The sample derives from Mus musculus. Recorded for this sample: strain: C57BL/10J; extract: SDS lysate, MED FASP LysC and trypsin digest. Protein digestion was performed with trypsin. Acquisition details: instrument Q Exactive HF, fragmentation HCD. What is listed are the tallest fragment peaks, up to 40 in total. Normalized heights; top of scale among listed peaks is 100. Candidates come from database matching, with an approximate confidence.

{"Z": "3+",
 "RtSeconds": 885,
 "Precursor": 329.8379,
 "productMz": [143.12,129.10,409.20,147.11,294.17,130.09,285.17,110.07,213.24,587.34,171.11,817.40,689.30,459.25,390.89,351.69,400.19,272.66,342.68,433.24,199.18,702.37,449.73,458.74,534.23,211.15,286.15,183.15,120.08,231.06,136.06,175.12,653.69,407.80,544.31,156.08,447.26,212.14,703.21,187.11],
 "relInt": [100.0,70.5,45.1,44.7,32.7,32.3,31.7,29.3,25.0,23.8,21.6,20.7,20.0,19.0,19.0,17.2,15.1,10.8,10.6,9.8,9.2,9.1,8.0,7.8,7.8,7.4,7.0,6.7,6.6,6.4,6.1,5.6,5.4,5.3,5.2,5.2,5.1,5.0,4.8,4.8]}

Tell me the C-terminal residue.
Lysine, i.e. K.

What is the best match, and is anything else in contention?
AVDDFRHK
Match probability: 99%
Alternatives: nothing close

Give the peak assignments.
y_1 (147.11); y_4 (587.34); y_4²⁺ (294.17); y_5 (702.37); y_5²⁺ (351.69); y_6 (817.40); y_6²⁺ (409.20); y_7²⁺ (458.74); b_2 (171.11); y_1-H2O (129.10); y_1-NH3 (130.09); y_5-H2O²⁺ (342.68); y_6-H2O²⁺ (400.19); y_7-H2O²⁺ (449.73); a_2 (143.12); internal-DD (231.06); internal-DDFR (534.23); Imm-H (110.07); Imm-F (120.08)

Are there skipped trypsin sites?
Missed sites: 1, after R6.

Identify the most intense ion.
The ion a_2 gives the peak at m/z 143.12; it corresponds to the first 2 residues (AV), charge 1+, minus CO.

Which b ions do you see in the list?
b2.